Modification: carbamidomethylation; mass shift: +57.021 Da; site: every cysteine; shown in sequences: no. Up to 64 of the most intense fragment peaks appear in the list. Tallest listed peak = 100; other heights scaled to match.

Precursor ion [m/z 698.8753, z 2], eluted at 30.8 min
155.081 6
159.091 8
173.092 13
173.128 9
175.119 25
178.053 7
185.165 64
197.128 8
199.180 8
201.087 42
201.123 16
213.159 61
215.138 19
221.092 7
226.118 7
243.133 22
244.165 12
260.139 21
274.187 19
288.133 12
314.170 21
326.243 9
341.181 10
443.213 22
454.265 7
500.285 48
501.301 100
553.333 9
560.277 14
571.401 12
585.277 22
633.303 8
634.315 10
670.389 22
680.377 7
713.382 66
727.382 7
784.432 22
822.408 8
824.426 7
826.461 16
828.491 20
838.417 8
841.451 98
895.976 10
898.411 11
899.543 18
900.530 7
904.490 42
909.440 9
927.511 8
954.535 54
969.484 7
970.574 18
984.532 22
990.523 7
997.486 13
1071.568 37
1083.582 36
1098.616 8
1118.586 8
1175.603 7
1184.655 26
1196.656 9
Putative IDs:
* AEIELGNGLPEVR [confident, 99%]
Error: +0.2 ppm; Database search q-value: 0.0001; Precursor neutral mass: 1395.736 Da; Residues the ladder does not order: A1-E2, G8-L9, P10-E11
Peak assignments:
- 841.451: y8
- 954.535: y9
- 500.285: y4
- 201.087: b2
- 1083.582: y10
- 175.119: y1
- 443.213: b4
- 784.432: y7
- 670.389: y6
- 314.170: b3
- 274.187: y2
- 173.092: a2
- 1196.656: y11
- 824.426: y8-NH3

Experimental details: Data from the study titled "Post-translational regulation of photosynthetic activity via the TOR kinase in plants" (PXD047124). Sampled organism(s): Nicotiana benthamiana. The study asks how TOR kinase regulates the chloroplast ppGpp synthase RSH3. Proteomic runs in Nicotiana benthamiana leaves test proximity labelling of proteins by TurboID-LST8 against a TurboID-YFP control (with or without co-expressed RSH3-GFP, 30 min or 2 h biotin). They also map phosphosites on immunoprecipitated RSH3 N-terminal region-GFP after TOR inhibition with AZD-8055 or a mock control. The sample: material: leaf; treatment: biotin labelling; extract: streptavidin enrichment of biotinylated proteins. Protease for the digest: trypsin. The instrument in this experiment was Q Exactive; ions were fragmented by HCD.